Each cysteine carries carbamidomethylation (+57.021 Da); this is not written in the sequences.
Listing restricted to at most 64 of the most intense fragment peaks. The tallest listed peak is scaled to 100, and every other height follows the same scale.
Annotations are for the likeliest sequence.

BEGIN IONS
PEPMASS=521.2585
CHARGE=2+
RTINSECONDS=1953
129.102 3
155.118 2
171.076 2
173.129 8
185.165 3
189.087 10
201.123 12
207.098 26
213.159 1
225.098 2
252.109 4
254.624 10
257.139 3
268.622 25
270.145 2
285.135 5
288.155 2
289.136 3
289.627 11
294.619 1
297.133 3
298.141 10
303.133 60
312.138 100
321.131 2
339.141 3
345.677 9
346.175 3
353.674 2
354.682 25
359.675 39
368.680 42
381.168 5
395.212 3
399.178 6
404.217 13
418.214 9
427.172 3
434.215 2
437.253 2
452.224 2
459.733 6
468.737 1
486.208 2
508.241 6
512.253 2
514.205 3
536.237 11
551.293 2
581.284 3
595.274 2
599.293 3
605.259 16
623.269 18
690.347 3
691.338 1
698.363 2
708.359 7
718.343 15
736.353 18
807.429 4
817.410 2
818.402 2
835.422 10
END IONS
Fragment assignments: 173.13 -> internal SL-CO | 185.17 -> internal LV-CO | 189.09 -> y2-H2O | 201.12 -> internal SL | 207.10 -> y2 | 213.16 -> internal LV | 225.10 -> internal HS | 252.11 -> internal NH | 257.14 -> a2 | 268.62 -> b4^2 | 285.14 -> b2 | 288.16 -> y3-H2O | 303.13 -> b5-H2O^2 | 312.14 -> b5^2 | 321.13 -> internal NHS-H2O | 339.14 -> internal NHS | 359.68 -> b6-H2O^2 | 368.68 -> b6^2 | 381.17 -> b3-H2O | 399.18 -> b3 | 418.21 -> b7^2 | 437.25 -> internal HSLV | 452.22 -> internal NHSL | 459.73 -> b8-H2O^2 | 468.74 -> b8^2 | 486.21 -> internal FNHS | 508.24 -> a4 | 512.25 -> prec-H2O^2 | 536.24 -> b4 | 595.27 -> a5 | 605.26 -> b5-H2O | 623.27 -> b5 | 708.36 -> a6 | 718.34 -> b6-H2O | 736.35 -> b6 | 807.43 -> a7 | 817.41 -> b7-H2O | 818.40 -> b7-NH3 | 835.42 -> b7
Candidate: HFNHSLVTS (near certain)
Elemental formula: C46H68N14O14
Monoisotopic mass: 1040.5039 Da
Error: -1.4 ppm
Matched intensity: 80%
Bonds covered: 7 of 8
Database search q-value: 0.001
Precursor neutral mass: 1040.502 Da
Specificity: one end was not made by the enzyme

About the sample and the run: Digestion of the proteins employed Asp-N. Note that the data were acquired on Orbitrap Exploris 480 with HCD fragmentation.